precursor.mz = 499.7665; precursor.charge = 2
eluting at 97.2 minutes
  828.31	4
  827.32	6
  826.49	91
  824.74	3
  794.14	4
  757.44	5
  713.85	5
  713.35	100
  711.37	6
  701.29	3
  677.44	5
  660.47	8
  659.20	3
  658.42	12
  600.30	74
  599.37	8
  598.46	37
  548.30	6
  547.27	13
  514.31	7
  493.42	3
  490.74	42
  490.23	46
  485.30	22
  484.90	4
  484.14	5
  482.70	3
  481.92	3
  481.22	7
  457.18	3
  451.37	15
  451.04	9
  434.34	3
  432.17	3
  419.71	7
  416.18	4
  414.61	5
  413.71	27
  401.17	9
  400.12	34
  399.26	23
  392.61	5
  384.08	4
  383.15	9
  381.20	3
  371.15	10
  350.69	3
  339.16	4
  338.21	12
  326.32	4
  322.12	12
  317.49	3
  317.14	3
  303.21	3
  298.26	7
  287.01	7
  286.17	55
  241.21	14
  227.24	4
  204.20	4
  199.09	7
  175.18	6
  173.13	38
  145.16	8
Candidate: TALLDYFR (confidence 0.99)
Chemical formula: C47H71N11O13 | Intensity explained: 58% | Bonds covered: 6 of 7 | Neutral mass: 997.518 Da | Residues the ladder does not order: T1-A2
Labelled peaks: a2 = 145.16, b2 = 173.13, y1 = 175.18, b3 = 286.17, y2 = 322.12, b4-H2O = 381.20, b4 = 399.26, y6++ = 413.71, y3 = 485.30, prec-H2O++ = 490.74, b5 = 514.31, y4 = 600.30, b6 = 677.44, y5 = 713.35, y6 = 826.49, y6 isotope = 827.32

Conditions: This one is from Prymnesium parvum. Experimental condition: strain: 12B1; material: lyophilized cell pellet; extract: tryptic peptides (urea/SDS lysate). The protease used was trypsin. MS2 spectra: CID, acquired on Orbitrap Fusion. Fragment masses are of low resolution, good to about 0.5 m/z.